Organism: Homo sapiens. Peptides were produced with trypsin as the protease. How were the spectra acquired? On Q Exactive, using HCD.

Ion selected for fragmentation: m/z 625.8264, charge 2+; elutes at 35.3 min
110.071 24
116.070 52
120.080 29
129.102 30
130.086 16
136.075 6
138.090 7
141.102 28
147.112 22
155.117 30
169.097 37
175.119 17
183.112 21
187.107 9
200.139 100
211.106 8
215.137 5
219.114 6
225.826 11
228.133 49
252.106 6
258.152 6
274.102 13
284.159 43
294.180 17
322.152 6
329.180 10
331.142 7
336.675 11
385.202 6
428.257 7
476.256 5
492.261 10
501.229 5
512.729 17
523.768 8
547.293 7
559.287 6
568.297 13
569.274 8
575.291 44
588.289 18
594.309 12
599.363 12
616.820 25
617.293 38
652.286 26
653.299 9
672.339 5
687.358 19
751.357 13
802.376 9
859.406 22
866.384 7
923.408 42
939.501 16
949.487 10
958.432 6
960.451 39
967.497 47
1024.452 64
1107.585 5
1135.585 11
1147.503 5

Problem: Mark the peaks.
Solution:
116.070  y1 +P
187.107  y2 +A
284.159  y3 +P
385.202  y4 +T
575.291  b5
672.339  b6 +P
336.675  b6²⁺
967.497  b9 +PPT
1135.585  b11 +PA
568.297  b11²⁺
169.097  y2-H2O
949.487  b9-H2O
523.768  b10-H2O²⁺
559.287  b11-H2O²⁺
547.293  a5
939.501  a9
1107.585  a11
616.820  parent-H2O²⁺
136.075  Y immonium

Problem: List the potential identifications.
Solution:
1) RPSYAPPPTPAP: 0.99

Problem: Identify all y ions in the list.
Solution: y1, y2, y3 and y4.

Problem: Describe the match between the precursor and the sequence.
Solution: -5.8 ppm, based on a calculated m/z of 625.8300.

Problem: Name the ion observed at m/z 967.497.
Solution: It is b9 at m/z 967.497: the first 9 residues (RPSYAPPPT), charge 1+.